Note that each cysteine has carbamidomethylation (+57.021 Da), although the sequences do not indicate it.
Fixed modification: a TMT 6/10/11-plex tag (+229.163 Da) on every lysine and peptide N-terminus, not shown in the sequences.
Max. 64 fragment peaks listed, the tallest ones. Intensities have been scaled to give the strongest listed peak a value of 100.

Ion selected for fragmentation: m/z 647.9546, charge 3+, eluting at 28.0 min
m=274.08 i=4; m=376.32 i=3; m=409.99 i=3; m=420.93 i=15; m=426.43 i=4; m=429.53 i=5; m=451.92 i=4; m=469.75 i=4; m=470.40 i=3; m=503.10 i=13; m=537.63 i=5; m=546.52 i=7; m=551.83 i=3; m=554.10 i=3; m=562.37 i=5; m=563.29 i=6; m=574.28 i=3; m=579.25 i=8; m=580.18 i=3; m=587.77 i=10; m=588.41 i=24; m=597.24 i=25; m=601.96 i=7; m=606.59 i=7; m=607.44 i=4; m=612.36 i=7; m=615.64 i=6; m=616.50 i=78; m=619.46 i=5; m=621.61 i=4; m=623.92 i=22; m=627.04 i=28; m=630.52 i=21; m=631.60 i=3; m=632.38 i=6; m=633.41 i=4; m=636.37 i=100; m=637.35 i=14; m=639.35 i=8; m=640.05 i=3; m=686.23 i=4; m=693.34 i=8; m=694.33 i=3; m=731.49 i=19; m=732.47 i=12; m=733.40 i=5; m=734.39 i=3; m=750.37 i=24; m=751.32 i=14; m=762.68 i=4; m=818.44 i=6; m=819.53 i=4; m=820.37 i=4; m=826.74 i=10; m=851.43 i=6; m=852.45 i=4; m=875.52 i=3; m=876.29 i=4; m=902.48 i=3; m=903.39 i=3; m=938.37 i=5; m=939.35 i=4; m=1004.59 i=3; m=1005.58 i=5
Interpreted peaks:
| m/z | ion |
|---|---|
| 426.43 | y7++ |
| 469.75 | y8++ |
| 503.10 | b7++ |
| 579.25 | y4+ |
| 580.18 | y4+ M+1 |
| 587.77 | b9-H2O++ |
| 597.24 | b9++ or y11-H2O++ |
| 616.50 | b10-H2O++ |
| 632.38 | b3+ |
| 693.34 | y5+ |
| 694.33 | y5+ M+1 |
| 731.49 | b4+ |
| 750.37 | y6+ |
| 751.32 | y6+ M+1 |
| 826.74 | b13++ |
| 851.43 | y7+ |
| 875.52 | b6+ |
| 938.37 | y8+ |
| 1004.59 | b7+ |
Putative peptide: CELVSGESTGNCEDR
Probability correct: 99%
Alternatives: none
Mods: only the fixed ones
Calculated mass: 1940.8407 Da
Mass error: +0.7 ppm
Share of listed intensity explained: 38%
Backbone bonds with an ion: 9 of 14
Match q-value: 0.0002
Protein's organism: Homo sapiens
Observed mass: 1940.842 Da
Order not shown by the fragments: C1-L3, S5-G6, C12-E13, D14-R15

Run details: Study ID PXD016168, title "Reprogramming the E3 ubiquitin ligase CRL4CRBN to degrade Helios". The sample analysed here came from Homo sapiens. The sample: run type: fraction series; strain: Jurkat; material: cells; health: T-cell acute lymphoblastic leukemia cell line; time: 4 hours; tmt channels: vehicle (DMSO) x3, ALV1 1 µM, ALV2 1 µM; fraction: 23. The proteins were cleaved with trypsin. Measured on Orbitrap Fusion Lumos (CID). Fragment tolerance: 0.5 m/z.